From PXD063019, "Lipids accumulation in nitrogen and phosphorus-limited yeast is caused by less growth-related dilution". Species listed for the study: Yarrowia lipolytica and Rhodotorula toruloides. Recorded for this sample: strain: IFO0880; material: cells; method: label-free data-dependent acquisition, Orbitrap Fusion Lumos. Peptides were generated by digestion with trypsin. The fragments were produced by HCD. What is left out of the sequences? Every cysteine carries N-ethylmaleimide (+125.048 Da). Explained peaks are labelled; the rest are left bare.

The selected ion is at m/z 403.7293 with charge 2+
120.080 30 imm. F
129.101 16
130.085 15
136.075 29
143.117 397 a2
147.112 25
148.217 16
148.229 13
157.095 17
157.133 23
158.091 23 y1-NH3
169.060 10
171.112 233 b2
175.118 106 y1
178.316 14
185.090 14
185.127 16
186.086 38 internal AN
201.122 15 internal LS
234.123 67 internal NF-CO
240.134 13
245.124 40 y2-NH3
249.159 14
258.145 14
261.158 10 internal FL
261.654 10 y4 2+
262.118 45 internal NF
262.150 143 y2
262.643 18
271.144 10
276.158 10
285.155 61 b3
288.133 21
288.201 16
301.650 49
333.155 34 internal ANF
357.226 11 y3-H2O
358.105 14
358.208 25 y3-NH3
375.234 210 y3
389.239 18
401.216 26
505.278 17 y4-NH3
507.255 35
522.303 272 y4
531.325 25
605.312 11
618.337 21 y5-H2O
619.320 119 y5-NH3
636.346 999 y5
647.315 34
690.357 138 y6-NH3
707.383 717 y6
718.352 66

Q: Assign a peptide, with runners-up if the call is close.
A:
#1 VANFLSR, 99%

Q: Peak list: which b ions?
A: b2 and b3.

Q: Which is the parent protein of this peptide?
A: RHTO0S21e00892g1_1 (RHTO0S_21e00892g, A0A061BHM8, Rhodotorula toruloides), residues 731 to 737; the same sequence is also encoded elsewhere (other genes: 2).

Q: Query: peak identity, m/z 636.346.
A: The annotation at m/z 636.346 is y5, which stands for the last 5 residues (NFLSR), charge 1+.

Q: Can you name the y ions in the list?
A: y1, y2, y3, y4, y5 and y6.